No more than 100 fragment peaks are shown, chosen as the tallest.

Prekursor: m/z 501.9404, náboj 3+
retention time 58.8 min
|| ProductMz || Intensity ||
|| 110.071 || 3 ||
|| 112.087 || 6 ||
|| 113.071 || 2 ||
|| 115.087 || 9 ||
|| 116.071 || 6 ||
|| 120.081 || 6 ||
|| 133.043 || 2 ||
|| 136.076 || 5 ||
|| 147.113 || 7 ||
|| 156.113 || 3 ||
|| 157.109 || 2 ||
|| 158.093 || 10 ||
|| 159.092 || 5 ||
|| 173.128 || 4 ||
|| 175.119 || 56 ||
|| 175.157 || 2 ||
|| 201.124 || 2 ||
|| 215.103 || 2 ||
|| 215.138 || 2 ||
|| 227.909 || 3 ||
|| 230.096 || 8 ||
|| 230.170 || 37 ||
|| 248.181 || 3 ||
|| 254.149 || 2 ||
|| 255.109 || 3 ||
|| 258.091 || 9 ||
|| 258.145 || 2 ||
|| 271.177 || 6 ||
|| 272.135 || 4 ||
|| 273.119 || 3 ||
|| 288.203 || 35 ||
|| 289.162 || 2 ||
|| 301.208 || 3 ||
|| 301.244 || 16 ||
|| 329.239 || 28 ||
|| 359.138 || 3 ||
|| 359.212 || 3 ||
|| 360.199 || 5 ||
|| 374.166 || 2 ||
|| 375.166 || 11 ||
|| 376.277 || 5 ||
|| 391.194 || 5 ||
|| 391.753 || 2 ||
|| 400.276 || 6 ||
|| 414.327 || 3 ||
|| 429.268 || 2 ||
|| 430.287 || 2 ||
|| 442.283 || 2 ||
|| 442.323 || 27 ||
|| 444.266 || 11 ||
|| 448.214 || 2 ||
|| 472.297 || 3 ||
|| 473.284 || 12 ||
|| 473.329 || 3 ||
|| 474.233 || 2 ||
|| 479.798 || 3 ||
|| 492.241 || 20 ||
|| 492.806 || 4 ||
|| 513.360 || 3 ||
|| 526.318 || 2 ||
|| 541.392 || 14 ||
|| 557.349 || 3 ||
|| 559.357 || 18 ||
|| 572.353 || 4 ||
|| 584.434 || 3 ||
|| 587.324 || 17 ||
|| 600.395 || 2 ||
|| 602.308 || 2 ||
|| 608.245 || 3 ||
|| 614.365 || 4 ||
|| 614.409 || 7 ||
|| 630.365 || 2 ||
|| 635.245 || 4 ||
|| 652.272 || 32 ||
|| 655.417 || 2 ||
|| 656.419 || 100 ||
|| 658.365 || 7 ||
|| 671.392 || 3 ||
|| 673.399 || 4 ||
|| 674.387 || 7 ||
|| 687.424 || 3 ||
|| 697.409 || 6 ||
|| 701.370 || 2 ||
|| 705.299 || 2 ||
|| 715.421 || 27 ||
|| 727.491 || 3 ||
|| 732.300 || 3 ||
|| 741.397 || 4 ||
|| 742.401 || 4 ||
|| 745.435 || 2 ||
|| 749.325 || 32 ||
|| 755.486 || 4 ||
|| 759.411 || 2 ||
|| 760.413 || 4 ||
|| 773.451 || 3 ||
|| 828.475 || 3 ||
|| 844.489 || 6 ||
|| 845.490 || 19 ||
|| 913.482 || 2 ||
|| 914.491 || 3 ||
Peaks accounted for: 175.119 y1, 391.194 y3, 492.241 y4, 652.272 y5, 749.325 y6, 375.166 y6²⁺, 329.239 b1, 442.323 b2, 541.392 b3, 656.419 b4, 755.486 b5, 157.109 y1-H2O, 158.093 y1-NH3, 272.135 y2-H2O, 273.119 y2-NH3, 374.166 y3-NH3, 474.233 y4-H2O, 635.245 y5-NH3, 732.300 y6-NH3, 301.244 a1, 414.327 a2, 727.491 a5, 215.103 internal-VD, 230.096 internal-PC[Carbamidomethyl]-CO, 258.091 internal-PC[Carbamidomethyl], 359.138 internal-PC[Carbamidomethyl]T, 112.087 R-NH3 immonium, 133.043 C(cam) immonium, 230.170 cleaved tag
Plausible peptides:
1. [TMT6plex]-VLVDVPC[Carbamidomethyl]TTDR	0.99
Modifications: a TMT 6/10/11-plex tag on the N-terminus and carbamidomethylation on C7; Elemental formula: C61[13C]4H111N16[15N]O21S; Bond coverage: 9 of 10; Protein's organism: Homo sapiens; Precursor neutral mass: 1502.799 Da; Order taken from the database: T9-D10

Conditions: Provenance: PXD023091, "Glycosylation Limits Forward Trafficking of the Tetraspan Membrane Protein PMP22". The sample is from Homo sapiens. Enzyme: trypsin. The spectra were recorded with HCD fragmentation.